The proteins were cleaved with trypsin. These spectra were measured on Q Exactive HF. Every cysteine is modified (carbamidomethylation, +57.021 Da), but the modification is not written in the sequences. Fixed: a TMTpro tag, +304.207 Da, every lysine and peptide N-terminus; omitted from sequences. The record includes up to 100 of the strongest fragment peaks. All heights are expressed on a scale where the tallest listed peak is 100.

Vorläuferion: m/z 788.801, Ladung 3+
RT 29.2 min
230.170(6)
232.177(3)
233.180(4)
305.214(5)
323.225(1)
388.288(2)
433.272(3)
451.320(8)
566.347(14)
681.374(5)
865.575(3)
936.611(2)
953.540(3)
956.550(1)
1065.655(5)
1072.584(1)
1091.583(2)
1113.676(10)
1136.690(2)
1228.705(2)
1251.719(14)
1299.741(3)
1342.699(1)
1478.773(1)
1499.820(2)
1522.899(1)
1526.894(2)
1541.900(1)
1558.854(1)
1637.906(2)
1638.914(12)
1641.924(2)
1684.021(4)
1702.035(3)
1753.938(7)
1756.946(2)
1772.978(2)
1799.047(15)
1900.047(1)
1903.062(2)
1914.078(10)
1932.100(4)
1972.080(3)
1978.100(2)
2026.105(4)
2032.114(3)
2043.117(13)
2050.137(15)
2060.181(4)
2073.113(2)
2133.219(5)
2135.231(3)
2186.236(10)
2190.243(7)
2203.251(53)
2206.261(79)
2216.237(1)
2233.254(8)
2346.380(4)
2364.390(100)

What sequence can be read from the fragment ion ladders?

Precursor record: m/z 788.801 | charge 3+ | neutral mass 2363.381 Da.

y ladder, starting at 19.018 for water plus a proton, read from the C-terminus:
y1 451.320: +432.302 = K(+304.21)
y2 566.347: +115.027 = D
y3 681.374: +115.027 = a gap consistent with D
y4 1113.676: +432.302 = K(+304.21)
y5 1228.705: +115.029 = D
y6 1299.741: +71.036 = A
y8 1499.820: +200.079 = maybe A + E; order not shown
The gap from the last y ion to the whole peptide (MH+) is 864.57, which corresponds to maybe K(+304.21) + Q, after taking off the terminal +304.21; order not shown

b ladder (N-terminus first), start = proton (1.007):
b1 433.272: +432.265 = Q with the terminal +304.21
b2 865.575: +432.303 = K(+304.21)
b3 936.611: +71.036 = A
b4 1065.655: +129.044 = E
b5 1136.690: +71.035 = A
b6 1251.719: +115.029 = D
b7 1684.021: +432.302 = K(+304.21)
b8 1799.047: +115.026 = a gap consistent with D
b9 1914.078: +115.031 = D
Remaining mass between the last b ion and MH+ - H2O: 432.30 = K(+304.21)

Sequence with mass gaps: QKAEADK<115.026>DK.

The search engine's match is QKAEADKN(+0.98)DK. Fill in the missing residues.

The gap of 115.026 is N(+0.98), calculated 115.027.
Peptide mass: 2363.380 Da (calculated).

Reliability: high, 99%
Labelled peaks: 305.214 tag ion | 433.272 b1+ | 451.320 y1+ | 566.347 y2+ | 681.374 y3+ | 865.575 b2+ | 936.611 b3+ | 1065.655 b4+ | 1113.676 y4+ | 1136.690 b5+ | 1228.705 y5+ | 1251.719 b6+ | 1299.741 y6+ | 1499.820 y8+ | 1684.021 b7+ | 1799.047 b8+ | 1914.078 b9+ | 2364.390 precursor+